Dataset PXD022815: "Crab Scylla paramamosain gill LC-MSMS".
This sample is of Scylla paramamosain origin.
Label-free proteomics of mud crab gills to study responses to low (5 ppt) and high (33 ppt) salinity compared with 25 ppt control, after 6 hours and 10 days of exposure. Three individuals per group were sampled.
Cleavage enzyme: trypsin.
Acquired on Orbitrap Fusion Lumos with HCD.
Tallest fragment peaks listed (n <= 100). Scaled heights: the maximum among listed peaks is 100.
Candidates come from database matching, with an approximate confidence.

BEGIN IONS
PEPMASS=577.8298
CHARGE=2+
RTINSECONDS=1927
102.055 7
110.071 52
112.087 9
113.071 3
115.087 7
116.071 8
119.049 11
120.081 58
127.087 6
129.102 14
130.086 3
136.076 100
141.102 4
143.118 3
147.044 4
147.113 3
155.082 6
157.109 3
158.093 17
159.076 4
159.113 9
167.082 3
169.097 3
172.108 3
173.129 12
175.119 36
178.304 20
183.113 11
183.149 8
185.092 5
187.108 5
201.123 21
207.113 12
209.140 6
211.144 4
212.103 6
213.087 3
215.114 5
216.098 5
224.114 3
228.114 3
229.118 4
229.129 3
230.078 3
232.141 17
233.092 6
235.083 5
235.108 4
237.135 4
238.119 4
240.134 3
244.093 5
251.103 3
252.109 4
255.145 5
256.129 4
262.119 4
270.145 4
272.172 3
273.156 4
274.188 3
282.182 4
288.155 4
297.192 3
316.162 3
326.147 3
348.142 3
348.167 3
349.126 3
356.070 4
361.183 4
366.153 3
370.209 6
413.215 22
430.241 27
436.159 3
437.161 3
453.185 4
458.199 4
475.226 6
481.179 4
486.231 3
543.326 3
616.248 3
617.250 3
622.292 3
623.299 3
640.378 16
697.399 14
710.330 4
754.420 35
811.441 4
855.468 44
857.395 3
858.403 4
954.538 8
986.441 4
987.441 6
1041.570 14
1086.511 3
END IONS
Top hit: ISVTGGPLPSAR, secure
Mods: none
Chemical formula: C50H87N15O16
Share of listed intensity explained: 37%
Taxon: Scylla paramamosain
Precursor neutral mass: 1153.645 Da
Order not fixed by the main ion series: P9-A11
Peak annotations:
855.468 → y9
175.119 → y1
754.420 → y8
430.241 → y4
413.215 → y4-NH3
201.123 → b2
158.093 → y1-NH3
640.378 → y6
697.399 → y7
1041.570 → y11
173.129 → a2
183.113 → b2-H2O
112.087 → Imm-R-NH3
954.538 → y10
212.103 → int GGP
216.098 → int TGG
270.145 → int SVT-H2O
288.155 → int SVT
256.129 → int PSA
238.119 → int PSA-H2O
282.182 → b3-H2O
543.326 → y5
316.162 → y3-NH3
157.109 → y1-H2O
229.129 → y2-NH3